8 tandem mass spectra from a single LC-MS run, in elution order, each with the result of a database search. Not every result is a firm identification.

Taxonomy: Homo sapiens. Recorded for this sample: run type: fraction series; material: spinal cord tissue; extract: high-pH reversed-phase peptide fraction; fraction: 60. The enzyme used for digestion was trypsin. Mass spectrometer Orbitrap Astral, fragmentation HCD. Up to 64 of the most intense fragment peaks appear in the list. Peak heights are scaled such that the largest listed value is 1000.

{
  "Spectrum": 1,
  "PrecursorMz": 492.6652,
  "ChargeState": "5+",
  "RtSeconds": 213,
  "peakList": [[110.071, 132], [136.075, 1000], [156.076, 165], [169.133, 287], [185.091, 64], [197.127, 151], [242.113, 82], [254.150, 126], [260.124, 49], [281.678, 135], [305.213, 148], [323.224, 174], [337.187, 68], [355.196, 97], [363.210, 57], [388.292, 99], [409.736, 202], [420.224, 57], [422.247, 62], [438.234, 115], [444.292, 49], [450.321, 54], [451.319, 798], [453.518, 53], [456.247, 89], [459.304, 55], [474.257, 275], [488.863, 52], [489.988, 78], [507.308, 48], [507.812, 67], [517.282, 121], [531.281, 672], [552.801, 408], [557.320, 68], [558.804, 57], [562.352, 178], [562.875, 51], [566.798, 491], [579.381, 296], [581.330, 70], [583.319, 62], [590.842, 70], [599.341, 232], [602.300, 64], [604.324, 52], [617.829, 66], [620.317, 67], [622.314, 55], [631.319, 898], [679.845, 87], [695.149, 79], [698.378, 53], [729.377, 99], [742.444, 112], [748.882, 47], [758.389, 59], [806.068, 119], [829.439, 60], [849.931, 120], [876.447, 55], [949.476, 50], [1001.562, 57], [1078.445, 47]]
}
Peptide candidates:
1. [+304.2071]-LREDENAEPVGTTYQK[+304.2071] picked at isotope +1	almost certain, 99%
Share of listed intensity explained: 70%
Bond coverage: 11 of 15
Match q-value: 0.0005
Protein: Drebrin (DBN1, Q16643)
Taxon: Homo sapiens
Fragment ions: 136.075: imm(Y), 169.133: int(PV-CO), 197.127: int(PV), 242.113: int(GTT-H2O), 254.150: int(PVG), 260.124: int(GTT), 281.678: y2-NH3 2+, 305.213: cleaved tag, 355.196: int(PVGT), 363.210: y3-NH3 2+, 409.736: b4 2+, 422.247: y4 2+, 451.319: y1, 456.247: int(PVGTT), 474.257: b5 2+, 488.863: p-H2O 5+, 531.281: b6 2+, 562.352: y2-NH3, 566.798: b7 2+, 579.381: y2, 599.341: y8 2+, 622.314: b8-H2O 2+, 631.319: b8 2+, 679.845: b9 2+, 729.377: b10 2+, 742.444: y3, 748.882: b11-H2O 2+, 849.931: b13-H2O 2+, 1001.562: y6

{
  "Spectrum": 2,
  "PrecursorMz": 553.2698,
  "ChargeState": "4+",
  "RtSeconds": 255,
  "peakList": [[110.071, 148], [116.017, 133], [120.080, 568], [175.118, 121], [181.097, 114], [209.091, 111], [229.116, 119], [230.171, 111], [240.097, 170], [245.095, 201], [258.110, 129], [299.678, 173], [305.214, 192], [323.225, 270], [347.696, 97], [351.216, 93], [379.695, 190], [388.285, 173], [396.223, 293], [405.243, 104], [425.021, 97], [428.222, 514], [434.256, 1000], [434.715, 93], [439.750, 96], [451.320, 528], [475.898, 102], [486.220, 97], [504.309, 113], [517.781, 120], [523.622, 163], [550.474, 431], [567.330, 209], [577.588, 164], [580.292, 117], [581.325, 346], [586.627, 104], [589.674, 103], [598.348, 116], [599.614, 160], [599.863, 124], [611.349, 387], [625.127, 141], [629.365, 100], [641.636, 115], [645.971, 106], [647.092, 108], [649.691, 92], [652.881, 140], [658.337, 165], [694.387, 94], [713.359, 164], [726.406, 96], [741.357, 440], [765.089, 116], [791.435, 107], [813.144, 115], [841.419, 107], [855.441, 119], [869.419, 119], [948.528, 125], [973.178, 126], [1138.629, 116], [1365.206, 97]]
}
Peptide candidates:
1. [+304.2071]-EFC[+57.0215]QQEVEPM[+15.9949]C[+57.0215]K[+304.2071] picked at isotope +1	highly likely, 95%
Share of listed intensity explained: 46%
Bond coverage: 8 of 11
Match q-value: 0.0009
Protein: Ubiquitin thioesterase OTUB1 (OTUB1, Q96FW1)
Taxon: Homo sapiens
Fragment ions: 120.080: imm(F), 305.214: cleaved tag, 347.696: y3-CH4SO 2+, 379.695: y3 2+, 396.223: y4-CH4SO 2+, 428.222: y4 2+, 434.256: b1, 451.320: y1, 486.220: int(QEVE), 581.325: b2, 611.349: y2, 694.387: y3-CH4SO, 713.359: a3, 741.357: b3, 791.435: y4-CH4SO, 841.419: a4, 855.441: y4, 869.419: b4

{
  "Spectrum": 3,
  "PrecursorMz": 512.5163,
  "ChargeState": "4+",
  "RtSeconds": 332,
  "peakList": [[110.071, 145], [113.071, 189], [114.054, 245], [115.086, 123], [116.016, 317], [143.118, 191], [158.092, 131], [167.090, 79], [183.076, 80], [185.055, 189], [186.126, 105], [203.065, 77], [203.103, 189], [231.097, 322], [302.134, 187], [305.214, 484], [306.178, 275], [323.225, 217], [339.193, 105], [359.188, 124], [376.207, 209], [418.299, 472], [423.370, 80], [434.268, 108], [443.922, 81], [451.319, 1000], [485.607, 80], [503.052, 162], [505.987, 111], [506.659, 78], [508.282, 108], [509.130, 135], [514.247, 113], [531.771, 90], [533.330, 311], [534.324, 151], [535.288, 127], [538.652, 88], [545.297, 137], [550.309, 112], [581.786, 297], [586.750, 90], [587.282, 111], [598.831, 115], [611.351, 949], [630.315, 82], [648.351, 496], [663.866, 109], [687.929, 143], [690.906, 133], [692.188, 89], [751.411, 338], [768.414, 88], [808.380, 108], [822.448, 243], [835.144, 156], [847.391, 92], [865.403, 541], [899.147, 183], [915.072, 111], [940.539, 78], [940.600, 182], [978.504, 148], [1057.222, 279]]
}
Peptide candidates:
1. [+304.2071]-LDDC[+57.0215]GLTEARC[+57.0215]K[+304.2071] picked at isotope +1	highly likely, 90%
Share of listed intensity explained: 39%
Bond coverage: 7 of 11
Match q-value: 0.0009
Protein: Ribonuclease inhibitor (RNH1, P13489)
Taxon: Homo sapiens
Fragment ions: 302.134: int(TEA), 305.214: cleaved tag, 306.178: y2 2+, 418.299: b1, 451.319: y1, 533.330: b2, 611.351: y2, 648.351: b3, 808.380: b4, 847.391: b5-H2O, 865.403: b5

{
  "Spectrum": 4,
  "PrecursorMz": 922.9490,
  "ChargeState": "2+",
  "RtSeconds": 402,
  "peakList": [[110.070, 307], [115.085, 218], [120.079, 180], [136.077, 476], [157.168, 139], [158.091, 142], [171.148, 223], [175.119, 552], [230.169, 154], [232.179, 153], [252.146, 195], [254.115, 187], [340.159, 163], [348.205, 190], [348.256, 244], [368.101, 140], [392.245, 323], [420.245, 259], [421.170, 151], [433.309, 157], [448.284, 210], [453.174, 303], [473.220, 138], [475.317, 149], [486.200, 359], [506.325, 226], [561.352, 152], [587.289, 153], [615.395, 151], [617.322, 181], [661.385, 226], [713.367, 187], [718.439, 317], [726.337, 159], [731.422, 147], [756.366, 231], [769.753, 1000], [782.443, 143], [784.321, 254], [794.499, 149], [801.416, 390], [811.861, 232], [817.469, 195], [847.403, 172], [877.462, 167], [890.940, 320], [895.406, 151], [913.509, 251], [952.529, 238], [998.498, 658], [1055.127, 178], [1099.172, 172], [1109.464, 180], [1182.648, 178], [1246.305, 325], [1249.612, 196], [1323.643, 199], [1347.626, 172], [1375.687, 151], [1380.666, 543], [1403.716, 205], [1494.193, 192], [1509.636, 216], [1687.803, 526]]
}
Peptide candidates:
1. [+304.2071]-C[+57.0215]YQELC[+57.0215]QLAAER	about even, 45%
Fragment ions: 136.077: imm(Y), 158.091: y1-NH3, 175.119: y1, 756.366: b3, 847.403: y7, 998.498: b5, 1380.666: y11

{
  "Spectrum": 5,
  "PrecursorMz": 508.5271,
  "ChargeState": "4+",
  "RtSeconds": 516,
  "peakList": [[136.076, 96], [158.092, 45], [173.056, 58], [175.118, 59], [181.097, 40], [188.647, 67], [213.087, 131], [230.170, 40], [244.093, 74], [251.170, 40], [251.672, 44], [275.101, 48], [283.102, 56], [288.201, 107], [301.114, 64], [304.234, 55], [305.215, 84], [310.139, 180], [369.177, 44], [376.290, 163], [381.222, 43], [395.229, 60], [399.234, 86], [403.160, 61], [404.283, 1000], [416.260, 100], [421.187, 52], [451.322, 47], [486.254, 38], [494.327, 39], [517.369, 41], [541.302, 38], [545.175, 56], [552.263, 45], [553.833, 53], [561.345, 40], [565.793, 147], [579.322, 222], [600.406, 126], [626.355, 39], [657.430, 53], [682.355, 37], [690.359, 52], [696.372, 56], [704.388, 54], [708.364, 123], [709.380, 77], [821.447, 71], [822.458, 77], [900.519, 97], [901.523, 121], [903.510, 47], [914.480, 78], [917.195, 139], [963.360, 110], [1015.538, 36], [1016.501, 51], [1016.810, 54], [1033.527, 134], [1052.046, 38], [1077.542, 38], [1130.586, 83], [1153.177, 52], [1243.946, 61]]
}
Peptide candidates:
1. [+304.2071]-VPVGDQPPDIEYQIR picked at isotope +1	almost certain, 99%
Share of listed intensity explained: 67%
Bond coverage: 11 of 14
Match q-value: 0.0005
Protein: Dynamin-3 (DNM3, Q9UQ16)
Taxon: Homo sapiens
Fragment ions: 136.076: imm(Y), 158.092: y1-NH3, 173.056: int(GD), 175.118: y1, 213.087: int(PD), 244.093: int(DQ), 288.201: y2, 301.114: int(GDQ), 305.215: cleaved tag, 310.139: int(PPD), 369.177: int(PVGD), 376.290: a1, 399.234: y3-NH3, 404.283: b1, 416.260: y3, 552.263: int(PPDIE), 565.793: y9 2+, 579.322: y4, 600.406: b3, 657.430: b4, 690.359: y5-H2O, 708.364: y5, 821.447: y6, 822.458: y6 iso1, 900.519: b6, 901.523: b6 iso1, 1015.538: p 2+, 1016.501: y8-NH3, 1033.527: y8, 1130.586: y9

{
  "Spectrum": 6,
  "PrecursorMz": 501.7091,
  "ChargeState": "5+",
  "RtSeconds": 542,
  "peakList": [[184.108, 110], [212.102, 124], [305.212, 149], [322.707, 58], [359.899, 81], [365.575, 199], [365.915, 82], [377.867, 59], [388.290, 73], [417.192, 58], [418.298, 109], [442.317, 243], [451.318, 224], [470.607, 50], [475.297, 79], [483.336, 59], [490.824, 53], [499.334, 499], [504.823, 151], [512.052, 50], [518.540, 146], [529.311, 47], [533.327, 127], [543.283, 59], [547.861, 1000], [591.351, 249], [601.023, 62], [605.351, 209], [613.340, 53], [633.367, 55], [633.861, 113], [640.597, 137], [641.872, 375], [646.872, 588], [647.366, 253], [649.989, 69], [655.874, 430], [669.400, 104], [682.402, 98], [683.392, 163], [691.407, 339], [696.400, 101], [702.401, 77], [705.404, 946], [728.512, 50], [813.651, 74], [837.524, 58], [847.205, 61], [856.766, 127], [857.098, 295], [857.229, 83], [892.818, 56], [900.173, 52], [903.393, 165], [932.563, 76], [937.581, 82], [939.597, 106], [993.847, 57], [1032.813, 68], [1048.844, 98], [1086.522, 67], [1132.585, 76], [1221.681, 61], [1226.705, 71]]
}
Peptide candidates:
1. [+304.2071]-LDFLRPYTVPNK[+304.2071]K[+304.2071] picked at isotope +1	almost certain, 99%
Share of listed intensity explained: 55%
Bond coverage: 9 of 12
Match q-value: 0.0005
Protein: Proteasome subunit beta type-7 (PSMB7, Q99436)
Taxon: Homo sapiens
Fragment ions: 184.108: int(PN-CO), 212.102: int(PN), 305.212: cleaved tag, 365.575: y4 3+, 418.298: b1, 442.317: y2 2+, 451.318: y1, 475.297: b5 2+, 490.824: y3-NH3 2+, 499.334: y3 2+, 533.327: b2, 547.861: y4 2+, 605.351: b7 2+, 646.872: b8-H2O 2+, 647.366: b8-NH3 2+, 655.874: b8 2+, 696.400: b9-H2O 2+, 705.404: b9 2+, 932.563: b5-NH3

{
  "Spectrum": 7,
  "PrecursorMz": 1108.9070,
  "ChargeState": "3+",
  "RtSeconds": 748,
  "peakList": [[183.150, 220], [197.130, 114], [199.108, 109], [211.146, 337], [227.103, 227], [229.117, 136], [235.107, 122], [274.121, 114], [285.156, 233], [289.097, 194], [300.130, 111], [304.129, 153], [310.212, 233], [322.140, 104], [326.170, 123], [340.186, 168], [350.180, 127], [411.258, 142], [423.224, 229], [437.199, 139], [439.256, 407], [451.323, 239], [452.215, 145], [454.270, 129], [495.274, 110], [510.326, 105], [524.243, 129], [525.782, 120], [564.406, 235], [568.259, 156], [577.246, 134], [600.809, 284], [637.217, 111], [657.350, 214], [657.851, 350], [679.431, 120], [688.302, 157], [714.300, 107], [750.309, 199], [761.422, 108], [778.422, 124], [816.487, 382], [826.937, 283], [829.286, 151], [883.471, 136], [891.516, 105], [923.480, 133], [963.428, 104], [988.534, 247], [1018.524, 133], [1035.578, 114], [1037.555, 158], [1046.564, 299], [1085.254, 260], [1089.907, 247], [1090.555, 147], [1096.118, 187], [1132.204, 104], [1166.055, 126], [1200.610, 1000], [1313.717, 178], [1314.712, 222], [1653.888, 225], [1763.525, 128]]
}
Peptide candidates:
1. YASIC[+57.0215]QQNGIVPIVEPEILPDGDHDLK[+304.2071]	highly likely, 90%
Precursor mass error: -1.2 ppm
Share of listed intensity explained: 46%
Bond coverage: 11 of 26
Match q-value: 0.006
Fragment ions: 235.107: b2, 285.156: int(NGI), 300.130: int(QNG), 304.129: b3-H2O, 310.212: int(IVP), 322.140: b3, 326.170: int(VEP), 340.186: int(PEI), 439.256: int(PIVE), 451.323: y1, 564.406: y2, 577.246: b5-H2O, 600.809: y8 2+, 637.217: int(PDGDHD), 657.350: y9 2+, 679.431: y3, 778.422: y11 2+, 816.487: y4, 826.937: y12 2+, 988.534: y6, 1037.555: y16-NH3 2+, 1200.610: y8, 1313.717: y9, 1314.712: y9 iso1

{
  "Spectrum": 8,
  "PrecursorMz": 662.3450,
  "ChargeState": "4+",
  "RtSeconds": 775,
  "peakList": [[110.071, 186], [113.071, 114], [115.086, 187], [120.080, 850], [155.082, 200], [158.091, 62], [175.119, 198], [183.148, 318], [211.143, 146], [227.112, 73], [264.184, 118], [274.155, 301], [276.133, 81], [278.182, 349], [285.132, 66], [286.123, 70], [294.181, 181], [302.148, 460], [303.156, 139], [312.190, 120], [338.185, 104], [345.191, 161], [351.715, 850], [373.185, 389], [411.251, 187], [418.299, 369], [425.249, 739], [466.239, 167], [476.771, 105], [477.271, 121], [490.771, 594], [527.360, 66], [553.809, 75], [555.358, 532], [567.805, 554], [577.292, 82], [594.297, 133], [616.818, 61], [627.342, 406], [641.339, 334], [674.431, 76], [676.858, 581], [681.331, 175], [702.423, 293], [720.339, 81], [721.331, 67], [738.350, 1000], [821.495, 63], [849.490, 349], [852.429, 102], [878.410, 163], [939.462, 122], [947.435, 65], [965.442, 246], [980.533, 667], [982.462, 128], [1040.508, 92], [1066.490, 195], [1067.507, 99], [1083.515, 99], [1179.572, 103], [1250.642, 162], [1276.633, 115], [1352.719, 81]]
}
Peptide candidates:
1. [+304.2071]-LHFFMPGFAPLTSRGSQ[+0.9840]QYR picked at isotope +1	highly likely, 85%
2. [+304.2071]-LHFFMPGFAPLTSRGSQQ[+0.9840]YR picked at isotope +1	less likely, 5%
Share of listed intensity explained: 73%
Bond coverage: 13 of 19
Fragment ions under the best match: 110.071: imm(H), 120.080: imm(F), 155.082: int(PG), 158.091: y1-NH3, 175.119: y1, 183.148: int(PL-CO), 211.143: int(PL), 276.133: int(GFA), 278.182: b2 2+, 285.132: int(HF), 286.123: int(MPG), 294.181: int(PLT-H2O), 302.148: int(PGF), 312.190: int(PLT), 338.185: y2, 351.715: b3 2+, 373.185: int(PGFA), 418.299: b1, 425.249: b4 2+, 466.239: y3, 490.771: b5 2+, 527.360: a2, 555.358: b2, 567.805: b7 2+, 641.339: b8 2+, 674.431: a3, 676.858: b9 2+, 702.423: b3, 721.331: y6-H2O, 821.495: a4, 849.490: b4, 878.410: y7-NH3, 965.442: y8-NH3, 980.533: b5, 982.462: y8, 1066.490: y9-NH3, 1083.515: y9, 1179.572: y10-NH3, 1276.633: y11-NH3, 1352.719: b9